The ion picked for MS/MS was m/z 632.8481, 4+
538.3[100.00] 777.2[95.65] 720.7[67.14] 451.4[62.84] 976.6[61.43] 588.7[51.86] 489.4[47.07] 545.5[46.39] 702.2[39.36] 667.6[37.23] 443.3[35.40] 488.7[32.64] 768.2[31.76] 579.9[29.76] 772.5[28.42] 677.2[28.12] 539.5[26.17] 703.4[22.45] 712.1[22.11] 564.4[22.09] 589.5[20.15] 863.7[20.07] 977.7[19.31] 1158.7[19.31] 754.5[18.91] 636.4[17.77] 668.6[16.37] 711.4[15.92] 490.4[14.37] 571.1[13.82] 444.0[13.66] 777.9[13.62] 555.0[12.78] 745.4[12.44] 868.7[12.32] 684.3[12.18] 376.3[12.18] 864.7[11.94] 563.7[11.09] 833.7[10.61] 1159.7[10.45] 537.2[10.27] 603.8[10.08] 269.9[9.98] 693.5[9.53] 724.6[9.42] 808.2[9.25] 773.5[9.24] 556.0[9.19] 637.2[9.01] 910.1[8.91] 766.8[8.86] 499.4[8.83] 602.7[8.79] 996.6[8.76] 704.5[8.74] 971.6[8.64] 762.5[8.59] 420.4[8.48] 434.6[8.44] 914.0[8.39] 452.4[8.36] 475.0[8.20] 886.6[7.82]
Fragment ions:
y_1 451.4
y_2 538.3
y_2^2 269.9
y_3 667.6
y_4 754.5
y_5 868.7
y_6^2 499.4
y_9^2 677.2
y_10^2 720.7
y_11^2 777.2
y_12^2 833.7
y_13^2 914.0
b_1 376.3
b_2 489.4
b_4 703.4
b_5 863.7
b_6 976.6
b_7^2 545.5
b_10^2 702.2
b_11^2 766.8
b_3 or b_8^2 588.7
y_1 iso1 452.4
b_2 iso1 490.4
y_2 iso1 539.5
y_3 iso1 668.6
b_4 iso1 704.5
b_5 iso1 864.7
b_6 iso1 977.7
Rank 1: [iTRAQ8plex]-AIVDC[Carbamidomethyl]IISIIEENSESK[iTRAQ8plex]
P(correct): 99%
Not ruled out: none
Intensity explained: 62%
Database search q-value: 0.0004
Observed mass: 2527.363 Da
Order taken from the database: V3-D4

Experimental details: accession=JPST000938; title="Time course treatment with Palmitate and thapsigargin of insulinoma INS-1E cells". The material is from Rattus rattus. Conditions of this sample: material: INS-1E insulinoma cells; strain: INS-1E. The protease used was trypsin. Fragmentation: CID; instrument: LTQ Orbitrap Velos. MS2 resolution: low (0.5 m/z tolerance).